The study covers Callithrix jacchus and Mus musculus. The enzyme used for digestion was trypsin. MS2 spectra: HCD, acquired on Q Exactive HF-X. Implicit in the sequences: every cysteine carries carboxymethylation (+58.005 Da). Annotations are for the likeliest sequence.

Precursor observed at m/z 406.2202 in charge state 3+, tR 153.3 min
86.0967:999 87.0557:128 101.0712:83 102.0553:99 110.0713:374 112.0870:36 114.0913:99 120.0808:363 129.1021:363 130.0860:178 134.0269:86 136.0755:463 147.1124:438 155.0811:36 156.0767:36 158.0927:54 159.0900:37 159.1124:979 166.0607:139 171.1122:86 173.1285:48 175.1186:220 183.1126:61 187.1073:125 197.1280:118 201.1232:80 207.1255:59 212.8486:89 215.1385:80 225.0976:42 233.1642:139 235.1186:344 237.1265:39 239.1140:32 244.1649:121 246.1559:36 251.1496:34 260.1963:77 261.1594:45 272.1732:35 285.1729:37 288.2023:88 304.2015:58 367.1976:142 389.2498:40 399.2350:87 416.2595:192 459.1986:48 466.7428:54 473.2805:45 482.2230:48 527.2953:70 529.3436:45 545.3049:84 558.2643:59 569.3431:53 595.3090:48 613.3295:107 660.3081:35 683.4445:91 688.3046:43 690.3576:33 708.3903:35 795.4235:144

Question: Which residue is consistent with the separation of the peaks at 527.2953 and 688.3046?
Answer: The residue mass of cysteine (C) with carboxymethylation is 161.0147, which matches the gap of 161.0093.

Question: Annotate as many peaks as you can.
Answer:
175.1186: y1
288.2023: y2
416.2595: y3
529.3436: y4
690.3576: y5
399.2350: b3
527.2953: b4
688.3046: b5
158.0927: y1-NH3
660.3081: a5
86.0967: immonium L/I
101.0712: immonium Q
102.0553: immonium E
112.0870: immonium R-NH3

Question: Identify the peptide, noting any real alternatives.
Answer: RLEQCLQLR
Estimated confidence: 99%

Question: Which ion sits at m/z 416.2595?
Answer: The peak at m/z 416.2595 is the ion y3, which here means the last 3 residues (QLR), charge 1+.

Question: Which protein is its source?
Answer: Kalirin (Kalrn, A2CG49, Mus musculus), residues 867 to 875; number of other genes with the same peptide: 1.